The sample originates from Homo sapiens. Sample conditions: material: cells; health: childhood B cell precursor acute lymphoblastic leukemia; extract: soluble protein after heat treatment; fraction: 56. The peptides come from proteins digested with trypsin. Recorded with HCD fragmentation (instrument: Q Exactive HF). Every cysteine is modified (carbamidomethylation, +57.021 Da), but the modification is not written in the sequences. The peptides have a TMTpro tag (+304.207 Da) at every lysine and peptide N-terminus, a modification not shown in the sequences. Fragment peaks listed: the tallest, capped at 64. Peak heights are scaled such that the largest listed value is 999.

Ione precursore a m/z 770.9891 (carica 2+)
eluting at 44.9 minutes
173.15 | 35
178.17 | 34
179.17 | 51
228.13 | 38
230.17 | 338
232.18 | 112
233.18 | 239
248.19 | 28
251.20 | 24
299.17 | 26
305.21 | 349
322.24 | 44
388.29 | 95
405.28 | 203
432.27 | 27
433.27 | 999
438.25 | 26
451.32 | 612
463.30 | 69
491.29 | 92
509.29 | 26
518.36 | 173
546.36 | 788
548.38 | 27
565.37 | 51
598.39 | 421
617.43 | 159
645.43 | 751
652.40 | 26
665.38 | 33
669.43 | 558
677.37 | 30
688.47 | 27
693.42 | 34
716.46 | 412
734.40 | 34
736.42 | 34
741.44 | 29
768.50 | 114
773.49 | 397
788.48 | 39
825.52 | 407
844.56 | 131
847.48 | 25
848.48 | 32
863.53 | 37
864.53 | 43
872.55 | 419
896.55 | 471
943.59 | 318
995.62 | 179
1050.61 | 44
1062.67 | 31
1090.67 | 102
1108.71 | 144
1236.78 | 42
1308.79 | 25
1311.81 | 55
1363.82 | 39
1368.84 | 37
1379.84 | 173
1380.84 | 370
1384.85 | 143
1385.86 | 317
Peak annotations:
| m/z | ion |
|---|---|
| 228.13 | int. VAG |
| 299.17 | int. AGVA |
| 305.21 | cleaved tag |
| 405.28 | a1 |
| 433.27 | b1 |
| 451.32 | y1 |
| 518.36 | a2 |
| 546.36 | b2 |
| 598.39 | y2 |
| 617.43 | a3 |
| 645.43 | b3 |
| 652.40 | y3-NH3 |
| 669.43 | y3 |
| 688.47 | a4 |
| 716.46 | b4 |
| 768.50 | y4 |
| 773.49 | b5 |
| 825.52 | y5 |
| 844.56 | a6 |
| 872.55 | b6 |
| 896.55 | y6 |
| 943.59 | b7 |
| 995.62 | y7 |
| 1062.67 | a8 |
| 1090.67 | b8 |
| 1108.71 | y8 |
Rank 1: QLVAGVAFK - 99%
Modified residues: only the fixed ones
Bond coverage: 8 of 8
Observed mass: 1539.964 Da
Residues the ladder does not order: none